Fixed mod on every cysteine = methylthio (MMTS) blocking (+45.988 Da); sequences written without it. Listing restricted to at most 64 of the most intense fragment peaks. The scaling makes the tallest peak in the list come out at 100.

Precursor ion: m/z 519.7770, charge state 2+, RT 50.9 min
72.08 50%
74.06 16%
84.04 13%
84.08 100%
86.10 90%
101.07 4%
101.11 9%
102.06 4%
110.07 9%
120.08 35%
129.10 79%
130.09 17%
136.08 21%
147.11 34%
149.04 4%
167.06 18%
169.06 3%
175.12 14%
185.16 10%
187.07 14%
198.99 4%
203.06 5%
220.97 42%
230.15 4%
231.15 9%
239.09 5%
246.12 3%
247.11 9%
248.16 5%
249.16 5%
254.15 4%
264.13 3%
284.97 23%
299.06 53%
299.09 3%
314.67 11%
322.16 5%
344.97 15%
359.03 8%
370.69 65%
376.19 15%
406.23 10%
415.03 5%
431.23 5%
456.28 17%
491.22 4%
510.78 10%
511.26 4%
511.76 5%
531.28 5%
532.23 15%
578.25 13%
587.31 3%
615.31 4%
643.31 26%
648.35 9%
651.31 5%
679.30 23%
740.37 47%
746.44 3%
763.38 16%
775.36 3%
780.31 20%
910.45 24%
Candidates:
1. KFDLEGTTK - 99%
Modifications: none
Molecular formula: C46H75N11O16
Calculated mass: 1037.5393 Da
Error: +0.1 ppm
From protein: ISWI chromatin-remodeling complex ATPase ISW1 (ISW1, P38144)
Residues: 99-107
Species: Saccharomyces cerevisiae
Order not shown by the fragments: L4-E5, G6-T7
Peak assignments:
72.08 50% <?>
74.06 16% <T immonium>
84.04 13% <E-H2O immonium>
84.08 100% <K-NH3 immonium>
86.10 90% <L/I immonium>
101.07 4% <?>
101.11 9% <a1>
102.06 4% <E immonium>
110.07 9% <?>
120.08 35% <F immonium>
129.10 79% <y1-H2O>
130.09 17% <y1-NH3>
136.08 21% <?>
147.11 34% <y1>
149.04 4% <?>
167.06 18% <?>
169.06 3% <?>
175.12 14% <?>
185.16 10% <?>
187.07 14% <?>
198.99 4% <?>
203.06 5% <?>
220.97 42% <?>
230.15 4% <y2-H2O>
231.15 9% <?>
239.09 5% <?>
246.12 3% <?>
247.11 9% <?>
248.16 5% <y2>
249.16 5% <?>
254.15 4% <?>
264.13 3% <?>
284.97 23% <?>
299.06 53% <?>
299.09 3% <?>
314.67 11% <?>
322.16 5% <?>
344.97 15% <?>
359.03 8% <?>
370.69 65% <?>
376.19 15% <?>
406.23 10% <y4>
415.03 5% <?>
431.23 5% <?>
456.28 17% <?>
491.22 4% <?>
510.78 10% <?>
511.26 4% <p-NH3++>
511.76 5% <?>
531.28 5% <?>
532.23 15% <?>
578.25 13% <?>
587.31 3% <?>
615.31 4% <b5-H2O>
643.31 26% <?>
648.35 9% <y6>
651.31 5% <?>
679.30 23% <?>
740.37 47% <?>
746.44 3% <?>
763.38 16% <y7>
775.36 3% <?>
780.31 20% <?>
910.45 24% <y8>
Likely also present: M(+15.99)RPMFVSDSDSNR, charge 3, m/z 519.90; its peaks: 175.12 y1, 376.19 y3, 491.22 y4, 532.23 b4, 578.25 y5, 679.30 b5, 780.31 y7

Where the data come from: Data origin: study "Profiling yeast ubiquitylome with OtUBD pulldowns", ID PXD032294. The sample was prepared from Saccharomyces cerevisiae. Conditions of this sample: material: whole cell lysate, affinity pulldown eluate; medium: YPD; time: mid-exponential phase. Cleaved with trypsin. The spectra were recorded on Q Exactive.